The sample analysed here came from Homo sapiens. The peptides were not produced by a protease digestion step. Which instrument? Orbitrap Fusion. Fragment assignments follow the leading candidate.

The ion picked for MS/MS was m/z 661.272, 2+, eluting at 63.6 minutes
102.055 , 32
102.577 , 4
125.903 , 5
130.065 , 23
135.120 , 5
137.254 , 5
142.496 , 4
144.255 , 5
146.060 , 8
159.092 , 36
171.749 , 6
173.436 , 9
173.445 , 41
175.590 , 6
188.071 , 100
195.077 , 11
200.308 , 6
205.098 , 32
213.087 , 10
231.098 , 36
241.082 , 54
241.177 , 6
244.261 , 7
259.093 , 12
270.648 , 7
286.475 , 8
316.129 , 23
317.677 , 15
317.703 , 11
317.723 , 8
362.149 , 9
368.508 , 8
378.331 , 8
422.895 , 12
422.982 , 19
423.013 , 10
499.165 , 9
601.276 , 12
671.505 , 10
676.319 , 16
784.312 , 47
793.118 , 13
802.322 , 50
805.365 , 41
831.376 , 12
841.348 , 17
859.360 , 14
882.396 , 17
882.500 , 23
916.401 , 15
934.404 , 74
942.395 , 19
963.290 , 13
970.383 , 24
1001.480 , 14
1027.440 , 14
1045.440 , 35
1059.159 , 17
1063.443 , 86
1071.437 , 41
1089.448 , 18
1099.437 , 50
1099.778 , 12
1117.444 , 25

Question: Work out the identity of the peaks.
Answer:
205.098 → y1 +W
676.319 → y4 +RWE
805.365 → y5 +E
934.404 → y6 +E
1063.443 → y7 +E
259.093 → b2 +EE
802.322 → b6
1117.444 → b8 +WE
316.129 → y2-H2O
916.401 → y6-H2O
1045.440 → y7-H2O
241.082 → b2-H2O
499.165 → b4-H2O
784.312 → b6-H2O
970.383 → b7-H2O
1099.437 → b8-H2O
102.055 → a1
231.098 → a2
1089.448 → a8
601.276 → EERW internal
159.092 → Imm-W

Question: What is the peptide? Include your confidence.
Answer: EEEEERWEW
Chance of being right: 99%

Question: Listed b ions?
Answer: b2, b6 and b8.

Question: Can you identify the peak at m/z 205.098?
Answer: The ion at m/z 205.098 is y1, corresponding to the last residue (W), charge 1+.

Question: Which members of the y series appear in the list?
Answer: y1, y4, y5, y6 and y7.

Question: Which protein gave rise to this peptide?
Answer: SERTA domain-containing protein 3 (SERTAD3, Q9UJW9), residues 13 to 21.